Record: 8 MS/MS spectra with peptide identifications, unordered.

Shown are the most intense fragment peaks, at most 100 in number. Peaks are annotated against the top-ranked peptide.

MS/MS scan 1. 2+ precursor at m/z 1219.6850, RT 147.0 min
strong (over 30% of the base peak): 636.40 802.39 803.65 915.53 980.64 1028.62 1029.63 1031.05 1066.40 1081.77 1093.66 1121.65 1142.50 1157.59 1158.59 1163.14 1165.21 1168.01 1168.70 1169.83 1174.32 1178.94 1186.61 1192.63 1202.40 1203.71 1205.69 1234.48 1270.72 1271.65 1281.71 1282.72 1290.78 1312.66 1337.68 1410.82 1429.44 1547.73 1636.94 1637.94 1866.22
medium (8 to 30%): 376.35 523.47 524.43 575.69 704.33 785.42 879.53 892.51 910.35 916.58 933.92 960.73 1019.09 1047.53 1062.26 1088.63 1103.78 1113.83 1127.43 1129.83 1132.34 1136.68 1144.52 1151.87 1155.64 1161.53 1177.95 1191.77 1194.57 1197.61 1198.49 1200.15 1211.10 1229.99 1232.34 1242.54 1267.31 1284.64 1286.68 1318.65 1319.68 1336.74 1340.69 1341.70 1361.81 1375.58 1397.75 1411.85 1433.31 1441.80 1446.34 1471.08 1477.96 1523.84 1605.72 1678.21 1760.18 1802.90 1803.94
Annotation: 376.35 y1 +K[TMT6plex], 523.47 y2 +F, 636.40 y3 +I, 879.53 y5 +NE, 980.64 y6 +T, 1081.77 y7 +T, 1168.70 y8 +S, 1281.71 y9 +L, 1410.82 y10 +E, 1523.84 y11 +L, 1636.94 y12 +L, 802.39 b5, 915.53 b6 +L, 1028.62 b7 +L, 1157.59 b8 +E, 1270.72 b9 +L, 1802.90 b14, 916.58 b6 M+1, 1029.63 b7 M+1, 1282.72 y9 M+1, 1411.85 y10 M+1, 1637.94 y12 M+1, 1803.94 b14 M+1
Sequences that fit:
* [TMT6plex]-ALC[Carbamidomethyl]LDLLELSTTNEIFK[TMT6plex] (confidence 99%)
PTMs: a TMT 6/10/11-plex tag on the N-terminus, carbamidomethylation on C3 and a TMT 6/10/11-plex tag on K17 | Source protein: Utrophin (UTRN, P46939) | Observed mass: 2437.355 Da

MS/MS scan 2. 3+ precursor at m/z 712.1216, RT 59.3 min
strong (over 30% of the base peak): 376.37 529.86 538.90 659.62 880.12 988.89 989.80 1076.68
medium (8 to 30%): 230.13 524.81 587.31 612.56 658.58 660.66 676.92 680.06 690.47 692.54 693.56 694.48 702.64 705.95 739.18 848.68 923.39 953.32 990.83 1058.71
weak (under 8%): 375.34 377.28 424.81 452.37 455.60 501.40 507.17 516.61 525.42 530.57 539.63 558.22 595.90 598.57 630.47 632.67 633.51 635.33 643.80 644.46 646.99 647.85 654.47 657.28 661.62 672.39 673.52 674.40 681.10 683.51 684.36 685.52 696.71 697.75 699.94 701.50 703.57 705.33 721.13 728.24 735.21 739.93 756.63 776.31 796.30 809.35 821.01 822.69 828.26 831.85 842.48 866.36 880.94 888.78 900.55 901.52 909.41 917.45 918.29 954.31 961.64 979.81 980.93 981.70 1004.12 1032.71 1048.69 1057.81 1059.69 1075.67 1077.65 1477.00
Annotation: 376.37 y1 +K[TMT6plex], 848.68 y3 +K[TMT6plex]D, 961.64 y4 +I, 529.86 y5(2+) +P, 598.57 y6(2+) +H, 646.99 y7(2+) +P, 690.47 y8(2+) +S, 1477.00 y9 +P, 739.18 y9(2+), 658.58 b2 +[TMT6plex]-AK[TMT6plex], 1076.68 b6, 538.90 b6(2+), 822.69 b9(2+) +PIK[TMT6plex], 880.12 b10(2+) +D, 587.31 b7(2+) or b10(3+), 1058.71 y5 or b6-H2O, 377.28 y1 M+1, 1077.65 b6 M+1
Sequences that fit:
* [TMT6plex]-AK[TMT6plex]PSPHPIK[TMT6plex]DK[TMT6plex] (confidence 99%)
PTMs: a TMT 6/10/11-plex tag on the N-terminus, a TMT 6/10/11-plex tag on K2, a TMT 6/10/11-plex tag on K9 and a TMT 6/10/11-plex tag on K11 | Source protein: MYND-type zinc finger-containing chromatin reader ZMYND8 (ZMYND8, Q9ULU4) | Observed mass: 2133.343 Da

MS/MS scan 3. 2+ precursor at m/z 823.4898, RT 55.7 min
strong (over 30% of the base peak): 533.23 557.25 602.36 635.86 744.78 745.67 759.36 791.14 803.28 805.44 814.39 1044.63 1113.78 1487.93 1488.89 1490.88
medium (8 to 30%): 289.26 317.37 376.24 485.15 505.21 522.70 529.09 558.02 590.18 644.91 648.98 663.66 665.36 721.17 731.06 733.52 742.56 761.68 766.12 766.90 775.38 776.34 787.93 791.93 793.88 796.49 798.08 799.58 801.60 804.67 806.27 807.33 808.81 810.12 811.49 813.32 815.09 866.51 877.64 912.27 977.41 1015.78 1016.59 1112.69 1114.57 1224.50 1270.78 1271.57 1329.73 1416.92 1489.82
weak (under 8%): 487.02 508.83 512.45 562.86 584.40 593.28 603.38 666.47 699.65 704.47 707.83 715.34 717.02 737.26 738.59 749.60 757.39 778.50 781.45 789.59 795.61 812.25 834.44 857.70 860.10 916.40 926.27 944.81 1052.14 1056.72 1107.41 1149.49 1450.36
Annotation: 602.36 y3 +PEK[TMT6plex], 1056.72 y5 +PK[TMT6plex], 529.09 y5(2+), 1113.78 y6 +G, 557.25 y6(2+), 1329.73 y8 +SE, 665.36 y8(2+), 533.23 b3 +[TMT6plex]-SSE, 590.18 b4 +G, 1044.63 b6 +PK[TMT6plex], 1270.78 b8 +PE, 635.86 b8(2+), 584.40 y3-H2O, 289.26 a1, 1016.59 a6, 376.24 y1 or a2, 505.21 a3 or y2, 814.39 precursor-H2O(2+), 603.38 y3 M+1
Sequences that fit:
* [TMT6plex]-SSEGPK[TMT6plex]PEK[TMT6plex] (confidence 99%)
PTMs: a TMT 6/10/11-plex tag on the N-terminus, a TMT 6/10/11-plex tag on K6 and a TMT 6/10/11-plex tag on K9 | Source protein: Protein PRRC2C (PRRC2C, Q9Y520) | Observed mass: 1644.965 Da

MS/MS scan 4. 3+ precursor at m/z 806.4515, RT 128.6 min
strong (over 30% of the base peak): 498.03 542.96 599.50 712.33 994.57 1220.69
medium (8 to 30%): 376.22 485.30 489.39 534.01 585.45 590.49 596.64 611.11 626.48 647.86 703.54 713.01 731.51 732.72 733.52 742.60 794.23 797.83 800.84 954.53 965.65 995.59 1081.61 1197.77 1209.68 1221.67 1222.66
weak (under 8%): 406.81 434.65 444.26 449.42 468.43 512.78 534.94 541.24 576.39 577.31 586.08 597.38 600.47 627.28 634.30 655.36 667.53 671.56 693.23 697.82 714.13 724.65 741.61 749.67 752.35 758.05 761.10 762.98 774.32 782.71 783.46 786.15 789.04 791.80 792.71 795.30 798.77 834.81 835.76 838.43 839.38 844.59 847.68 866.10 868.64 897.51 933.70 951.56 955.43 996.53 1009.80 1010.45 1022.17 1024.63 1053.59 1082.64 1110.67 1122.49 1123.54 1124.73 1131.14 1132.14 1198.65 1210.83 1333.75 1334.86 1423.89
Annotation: 897.51 y8, 994.57 y9 +P, 498.03 y9(2+), 1220.69 y11 +PE, 611.11 y11(2+), 1333.75 y12 +L, 731.51 b5, 868.64 b6 +H, 542.96 b8(2+) +TD, 1197.77 b9 +L, 599.50 b9(2+), 647.86 b10(2+) +P, 1423.89 b11 +E, 712.33 b11(2+), 761.10 b12(2+) +P, 783.46 y7-NH3, 951.56 b7-H2O, 485.30 y4-H2O or b7(2+), 590.49 a4 or b9-H2O(2+), 995.59 y9 M+1, 1198.65 b9 M+1, 1221.67 y11 M+1, 1334.86 y12 M+1
Sequences that fit:
* [TMT6plex]-AVAFIHTDLPEPPPSLTVQR (confidence 99%)
PTMs: a TMT 6/10/11-plex tag on the N-terminus | Source protein: Palmitoyltransferase ZDHHC8 (ZDHHC8, Q9ULC8) | Observed mass: 2416.333 Da

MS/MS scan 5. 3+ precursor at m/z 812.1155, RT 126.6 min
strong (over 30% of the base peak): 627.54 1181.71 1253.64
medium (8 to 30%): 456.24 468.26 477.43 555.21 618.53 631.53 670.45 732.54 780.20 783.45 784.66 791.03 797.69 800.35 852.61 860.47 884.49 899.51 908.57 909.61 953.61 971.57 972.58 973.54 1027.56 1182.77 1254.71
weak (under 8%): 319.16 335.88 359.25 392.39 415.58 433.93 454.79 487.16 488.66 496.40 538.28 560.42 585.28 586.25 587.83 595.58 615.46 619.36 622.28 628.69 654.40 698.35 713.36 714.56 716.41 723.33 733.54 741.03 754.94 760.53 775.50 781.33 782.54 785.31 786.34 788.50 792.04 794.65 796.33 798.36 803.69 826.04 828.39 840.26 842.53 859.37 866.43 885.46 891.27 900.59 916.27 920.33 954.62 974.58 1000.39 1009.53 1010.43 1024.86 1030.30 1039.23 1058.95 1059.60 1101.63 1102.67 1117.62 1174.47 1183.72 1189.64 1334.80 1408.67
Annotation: 456.24 y4, 585.28 y5 +E, 698.35 y6 +L, 908.57 y8 +PI, 1009.53 y9 +T, 1253.64 y11 +PM[Oxidation], 627.54 y11(2+), 732.54 y13(2+) +PL, 670.45 b4, 783.45 b5 +L, 884.49 b6 +T, 971.57 b7 +S, 1181.71 b9 +PL, 618.53 y11-H2O(2+), 973.54 y18-H2O(2+), 953.61 b7-H2O, 860.47 b14-H2O(2+) or b14-NH3(2+), 885.46 b6 M+1, 909.61 y8 M+1, 972.58 b7 M+1, 1010.43 y9 M+1, 1182.77 b9 M+1, 1254.71 y11 M+1
Sequences that fit:
* [TMT6plex]-IQQALTSPLPM[Oxidation]TPILEGSHR (confidence 99%)
PTMs: a TMT 6/10/11-plex tag on the N-terminus and oxidation on M11 | Source protein: Phosphatase and actin regulator 4 (PHACTR4, Q8IZ21) | Observed mass: 2433.325 Da

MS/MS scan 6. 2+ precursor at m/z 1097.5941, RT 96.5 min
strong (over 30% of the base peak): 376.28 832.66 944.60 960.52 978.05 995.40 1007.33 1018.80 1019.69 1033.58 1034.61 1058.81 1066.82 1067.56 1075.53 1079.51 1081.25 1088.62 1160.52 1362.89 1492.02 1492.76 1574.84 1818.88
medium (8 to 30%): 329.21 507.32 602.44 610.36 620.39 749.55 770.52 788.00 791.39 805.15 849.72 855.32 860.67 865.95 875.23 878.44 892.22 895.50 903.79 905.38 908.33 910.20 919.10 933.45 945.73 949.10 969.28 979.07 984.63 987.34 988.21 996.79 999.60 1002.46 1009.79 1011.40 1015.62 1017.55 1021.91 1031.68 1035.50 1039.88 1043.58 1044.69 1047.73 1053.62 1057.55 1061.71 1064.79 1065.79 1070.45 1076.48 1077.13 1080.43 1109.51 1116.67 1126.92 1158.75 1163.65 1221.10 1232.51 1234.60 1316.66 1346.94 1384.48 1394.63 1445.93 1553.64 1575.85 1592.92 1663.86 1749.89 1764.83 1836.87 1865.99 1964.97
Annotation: 376.28 y1 +K[TMT6plex], 507.32 y2 +M, 620.39 y3 +I, 749.55 y4 +E, 878.44 y5 +E, 1034.61 y6 +R, 1163.65 y7 +E, 1234.60 y8 +A, 1362.89 y9 +Q, 1592.92 y11 +TE, 1663.86 y12 +A, 1764.83 y13 +T, 1865.99 y14 +T, 933.45 y14(2+), 329.21 b1 +[TMT6plex]-V, 960.52 b7, 1031.68 b8 +A, 1160.52 b9 +E, 1316.66 b10 +R, 1574.84 b12 +EE, 1818.88 b14 +IM, 1017.55 y6-NH3, 602.44 b4 or y3-H2O, 788.00 b12(2+) or y11-H2O(2+), 832.66 y12(2+) or b6, 1088.62 precursor-H2O(2+), 1035.50 y6 M+1, 1575.85 b12 M+1
Sequences that fit:
* [TMT6plex]-VTTATEQAEREEIMK[TMT6plex] (confidence 99%)
PTMs: a TMT 6/10/11-plex tag on the N-terminus and a TMT 6/10/11-plex tag on K15 | Source protein: Protein numb homolog (NUMB, P49757) | Observed mass: 2193.174 Da

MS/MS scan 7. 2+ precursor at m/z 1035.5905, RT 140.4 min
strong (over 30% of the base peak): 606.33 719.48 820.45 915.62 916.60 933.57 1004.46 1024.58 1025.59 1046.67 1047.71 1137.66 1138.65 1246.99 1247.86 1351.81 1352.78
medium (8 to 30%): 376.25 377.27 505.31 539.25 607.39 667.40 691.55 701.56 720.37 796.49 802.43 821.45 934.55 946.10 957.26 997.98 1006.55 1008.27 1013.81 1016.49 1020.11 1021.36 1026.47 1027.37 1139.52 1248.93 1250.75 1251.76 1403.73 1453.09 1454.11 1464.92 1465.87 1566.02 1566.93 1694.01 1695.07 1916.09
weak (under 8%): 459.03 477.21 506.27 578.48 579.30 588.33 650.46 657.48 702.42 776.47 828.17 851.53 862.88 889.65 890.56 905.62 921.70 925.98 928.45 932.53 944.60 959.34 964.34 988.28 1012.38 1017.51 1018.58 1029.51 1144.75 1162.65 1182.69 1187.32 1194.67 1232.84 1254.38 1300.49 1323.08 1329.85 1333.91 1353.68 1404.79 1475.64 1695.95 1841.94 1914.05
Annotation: 376.25 y1 +K[TMT6plex], 539.25 y2 +Y, 667.40 y3 +Q, 796.49 y4 +E, 1024.58 y6 +PM, 1137.66 y7 +L, 1250.75 y8 +I, 1351.81 y9 +T, 1464.92 y10 +I, 1566.02 y11 +T, 1694.01 y12 +Q, 377.27 b1 +[TMT6plex]-F, 505.31 b2 +Q, 606.33 b3 +T, 719.48 b4 +I, 820.45 b5 +T, 933.57 b6 +I, 1046.67 b7 +L, 1403.73 b10 +PME, 650.46 y3-NH3, 1006.55 y6-H2O, 1232.84 y8-H2O, 588.33 b3-H2O, 701.56 b4-H2O, 802.43 b5-H2O, 915.62 b6-H2O, 477.21 a2, 578.48 a3, 691.55 a4, 905.62 a6, 1027.37 precursor-NH3(2+), 506.27 b2 M+1, 607.39 b3 M+1, 720.37 b4 M+1, 821.45 b5 M+1, 916.60 b6-H2O M+1, 934.55 b6 M+1, 1025.59 y6 M+1, 1047.71 b7 M+1, 1138.65 y7 M+1, 1251.76 y8 M+1, 1352.78 y9 M+1, 1404.79 b10 M+1, 1465.87 y10 M+1, 1566.93 y11 M+1
Sequences that fit:
* [TMT6plex]-FQTITILPMEQYK[TMT6plex] (confidence 99%)
PTMs: a TMT 6/10/11-plex tag on the N-terminus and a TMT 6/10/11-plex tag on K13 | Source protein: Ras GTPase-activating protein nGAP (RASAL2, Q9UJF2) | Observed mass: 2069.166 Da

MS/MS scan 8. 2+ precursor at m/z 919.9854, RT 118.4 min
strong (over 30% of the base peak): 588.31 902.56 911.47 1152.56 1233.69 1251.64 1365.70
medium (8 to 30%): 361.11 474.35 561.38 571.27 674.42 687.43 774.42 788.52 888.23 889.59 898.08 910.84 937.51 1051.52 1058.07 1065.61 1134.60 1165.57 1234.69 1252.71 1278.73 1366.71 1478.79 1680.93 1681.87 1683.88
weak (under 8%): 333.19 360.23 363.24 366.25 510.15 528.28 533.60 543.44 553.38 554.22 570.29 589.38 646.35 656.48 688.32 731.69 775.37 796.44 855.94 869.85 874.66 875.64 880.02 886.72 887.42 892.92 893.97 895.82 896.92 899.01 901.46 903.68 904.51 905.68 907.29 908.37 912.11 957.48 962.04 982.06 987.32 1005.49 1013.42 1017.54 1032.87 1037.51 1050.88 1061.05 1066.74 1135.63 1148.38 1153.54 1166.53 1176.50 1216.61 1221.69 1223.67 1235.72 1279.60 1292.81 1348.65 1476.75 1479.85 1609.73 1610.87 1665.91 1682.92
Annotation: 363.24 y3 +STR, 588.31 y5 +PQ, 687.43 y6 +V, 774.42 y7 +S, 937.51 y8 +Y, 1051.52 y9 +N, 1165.57 y10 +N, 1278.73 y11 +L, 1365.70 y12 +S, 1478.79 y13 +L, 361.11 b1 +[TMT6plex]-M, 474.35 b2 +L, 561.38 b3 +S, 674.42 b4 +L, 788.52 b5 +N, 902.56 b6 +N, 1065.61 b7 +Y, 1152.56 b8 +S, 1251.64 b9 +V, 1476.75 b11 +PQ, 570.29 y5-H2O, 571.27 y5-NH3, 543.44 b3-H2O, 656.48 b4-H2O, 1134.60 b8-H2O, 1233.69 b9-H2O, 333.19 a1, 646.35 a4, 1223.67 a9, 911.47 precursor-H2O(2+), 589.38 y5 M+1, 688.32 y6 M+1, 775.37 y7 M+1, 903.68 b6 M+1, 1066.74 b7 M+1, 1153.54 b8 M+1, 1166.53 y10 M+1, 1252.71 b9 M+1, 1279.60 y11 M+1, 1366.71 y12 M+1, 1479.85 y13 M+1
Sequences that fit:
* [TMT6plex]-MLSLNNYSVPQSTR (confidence 99%)
PTMs: a TMT 6/10/11-plex tag on the N-terminus | Source protein: Protein mono-ADP-ribosyltransferase PARP9 (PARP9, Q8IXQ6) | Observed mass: 1837.956 Da

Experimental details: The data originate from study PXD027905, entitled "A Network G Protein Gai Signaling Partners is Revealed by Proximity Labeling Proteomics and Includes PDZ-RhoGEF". Organism of origin: Homo sapiens. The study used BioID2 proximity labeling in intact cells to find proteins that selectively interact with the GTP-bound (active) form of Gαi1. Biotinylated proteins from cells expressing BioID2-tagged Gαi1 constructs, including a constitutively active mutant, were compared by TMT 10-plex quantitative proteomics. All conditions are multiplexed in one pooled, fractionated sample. Peptides were produced with trypsin as the protease. Precursors were fragmented using CID; instrument: Orbitrap Fusion. Expect fragment mass errors of up to 0.5 m/z.